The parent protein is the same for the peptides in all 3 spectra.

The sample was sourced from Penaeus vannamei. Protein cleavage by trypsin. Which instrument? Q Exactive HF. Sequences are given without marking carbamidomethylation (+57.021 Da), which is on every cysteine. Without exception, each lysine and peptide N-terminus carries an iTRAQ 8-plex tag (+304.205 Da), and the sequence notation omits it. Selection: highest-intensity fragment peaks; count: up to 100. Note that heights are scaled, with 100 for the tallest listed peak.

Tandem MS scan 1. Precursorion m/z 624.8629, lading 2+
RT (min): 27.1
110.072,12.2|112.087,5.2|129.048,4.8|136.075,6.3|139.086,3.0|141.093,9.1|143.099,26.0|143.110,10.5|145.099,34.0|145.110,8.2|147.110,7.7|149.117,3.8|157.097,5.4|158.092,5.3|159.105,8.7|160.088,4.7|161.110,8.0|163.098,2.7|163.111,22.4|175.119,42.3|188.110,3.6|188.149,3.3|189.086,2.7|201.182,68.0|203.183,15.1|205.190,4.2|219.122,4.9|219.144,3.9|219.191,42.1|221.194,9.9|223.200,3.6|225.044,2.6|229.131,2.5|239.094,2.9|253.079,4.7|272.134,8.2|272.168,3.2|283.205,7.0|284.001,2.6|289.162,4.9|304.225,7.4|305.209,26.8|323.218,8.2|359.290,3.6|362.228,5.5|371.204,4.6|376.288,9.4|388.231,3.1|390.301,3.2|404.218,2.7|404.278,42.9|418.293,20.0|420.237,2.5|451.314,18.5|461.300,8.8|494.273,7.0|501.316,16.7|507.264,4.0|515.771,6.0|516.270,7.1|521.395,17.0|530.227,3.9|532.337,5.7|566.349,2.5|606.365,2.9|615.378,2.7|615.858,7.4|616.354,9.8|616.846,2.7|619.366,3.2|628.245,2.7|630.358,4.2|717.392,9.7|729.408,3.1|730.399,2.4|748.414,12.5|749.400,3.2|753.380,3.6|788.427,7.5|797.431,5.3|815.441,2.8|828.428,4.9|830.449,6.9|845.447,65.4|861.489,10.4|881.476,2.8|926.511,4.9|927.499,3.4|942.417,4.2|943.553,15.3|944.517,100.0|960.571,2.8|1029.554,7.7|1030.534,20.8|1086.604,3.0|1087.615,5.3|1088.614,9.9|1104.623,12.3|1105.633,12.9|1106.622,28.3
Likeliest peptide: VGASEIVNR (99%)
Peak labels: {"immonium R-NH3": 112.087, "y1-NH3": 158.092, "y1": 175.119, "y2-NH3": 272.134, "y2": 289.162, "y3-NH3": 371.204, "a1": 376.288, "y3": 388.231, "b1": 404.278, "b2": 461.300, "y4": 501.316, "b3": 532.337, "precursor-H2O++": 615.858, "precursor-NH3++": 616.354, "b4": 619.366, "y5": 630.358, "y6": 717.392, "b5-H2O": 730.399, "b5": 748.414, "y7": 788.427, "y8-NH3": 828.428, "y8": 845.447, "b6": 861.489, "b7": 960.571}

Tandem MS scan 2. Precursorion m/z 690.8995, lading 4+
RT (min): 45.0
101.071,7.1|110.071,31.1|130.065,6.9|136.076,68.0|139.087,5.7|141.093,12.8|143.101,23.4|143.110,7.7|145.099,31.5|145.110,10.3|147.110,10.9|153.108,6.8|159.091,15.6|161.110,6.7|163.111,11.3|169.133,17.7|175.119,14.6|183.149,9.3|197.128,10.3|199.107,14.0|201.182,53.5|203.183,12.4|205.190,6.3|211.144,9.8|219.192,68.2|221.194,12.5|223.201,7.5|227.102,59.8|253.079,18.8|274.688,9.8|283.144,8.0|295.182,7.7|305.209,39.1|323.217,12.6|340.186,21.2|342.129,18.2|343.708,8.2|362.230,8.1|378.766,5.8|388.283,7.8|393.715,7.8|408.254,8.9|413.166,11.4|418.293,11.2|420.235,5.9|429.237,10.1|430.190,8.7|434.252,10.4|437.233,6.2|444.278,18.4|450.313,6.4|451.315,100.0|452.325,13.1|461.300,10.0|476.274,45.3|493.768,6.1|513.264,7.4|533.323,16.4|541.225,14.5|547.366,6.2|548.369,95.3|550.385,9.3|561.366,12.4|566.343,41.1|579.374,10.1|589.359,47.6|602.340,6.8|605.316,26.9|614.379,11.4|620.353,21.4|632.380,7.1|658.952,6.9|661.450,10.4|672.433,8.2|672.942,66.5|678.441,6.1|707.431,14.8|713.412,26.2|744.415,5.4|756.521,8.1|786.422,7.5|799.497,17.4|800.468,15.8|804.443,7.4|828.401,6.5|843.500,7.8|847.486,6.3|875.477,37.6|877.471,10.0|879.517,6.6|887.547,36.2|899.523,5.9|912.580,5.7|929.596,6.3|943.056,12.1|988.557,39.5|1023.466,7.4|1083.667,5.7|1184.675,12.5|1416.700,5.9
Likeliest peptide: GNLPLLKPEDAQYFDK (99%)
Peak labels: {"immonium Q": 101.071, "immonium Y": 136.076, "whole tag": 305.209, "int. PED": 342.129, "b1": 362.230, "int. PEDA": 413.166, "y1": 451.315, "b2": 476.274, "y5-H2O++": 493.768, "int. PEDAQ": 541.225, "a3": 561.366, "y2": 566.343, "b3": 589.359, "b7++": 672.942, "y3": 713.412, "int. PLLK": 756.521, "b5": 799.497, "b10++": 843.500, "b6": 912.580, "b12++": 943.056, "y9": 1416.700}
Likely also present: EVSPSALPVPEIPK (3+, m/z 691.08): b2 533.323, y2 548.369, b3 620.353, y3 661.450, b5 804.443, b6 875.477, y5 887.547, b7 988.557, y7 1083.667, b9 1184.675

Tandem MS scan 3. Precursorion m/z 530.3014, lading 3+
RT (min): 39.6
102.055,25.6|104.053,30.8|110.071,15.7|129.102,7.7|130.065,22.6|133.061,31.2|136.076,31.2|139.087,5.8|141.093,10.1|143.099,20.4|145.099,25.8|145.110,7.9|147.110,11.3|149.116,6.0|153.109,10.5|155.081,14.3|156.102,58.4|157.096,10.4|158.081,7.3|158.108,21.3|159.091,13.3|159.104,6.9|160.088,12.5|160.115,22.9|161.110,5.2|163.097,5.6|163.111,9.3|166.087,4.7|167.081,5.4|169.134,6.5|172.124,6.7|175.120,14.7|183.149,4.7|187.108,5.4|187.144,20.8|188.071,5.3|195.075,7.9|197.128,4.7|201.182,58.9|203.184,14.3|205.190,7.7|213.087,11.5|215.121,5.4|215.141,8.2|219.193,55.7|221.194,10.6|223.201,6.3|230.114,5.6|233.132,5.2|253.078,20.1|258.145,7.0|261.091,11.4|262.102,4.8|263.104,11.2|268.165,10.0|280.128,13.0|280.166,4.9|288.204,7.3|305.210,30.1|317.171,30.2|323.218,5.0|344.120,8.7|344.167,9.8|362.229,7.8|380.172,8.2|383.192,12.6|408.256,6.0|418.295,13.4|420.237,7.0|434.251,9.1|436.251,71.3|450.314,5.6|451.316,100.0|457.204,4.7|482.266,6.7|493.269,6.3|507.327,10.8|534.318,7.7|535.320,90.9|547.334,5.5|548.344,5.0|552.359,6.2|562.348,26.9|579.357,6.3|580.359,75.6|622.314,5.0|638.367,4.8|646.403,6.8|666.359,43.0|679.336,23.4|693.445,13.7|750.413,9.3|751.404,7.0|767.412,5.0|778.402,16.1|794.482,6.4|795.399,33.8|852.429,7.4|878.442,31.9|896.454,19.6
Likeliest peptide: MVMETIEK (99%)
Peak labels: {"immonium E": 102.055, "immonium M": 104.053, "whole tag": 305.210, "a1": 408.256, "b1": 436.251, "y1": 451.316, "a2": 507.327, "b2": 535.320, "y2-H2O": 562.348, "y2": 580.359, "a3": 638.367, "b3": 666.359, "y3": 693.445, "a4": 767.412, "y4": 794.482, "b4": 795.399, "b5-H2O": 878.442, "b5": 896.454}

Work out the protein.
Splicing factor 3B subunit 1 (C7M84_005066, A0A423TIU1).

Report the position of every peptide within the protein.
GNLPLLKPEDAQYFDK (470-485), VGASEIVNR (852-860), MVMETIEK (875-882).

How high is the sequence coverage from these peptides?
33 out of 1312 residues (3%).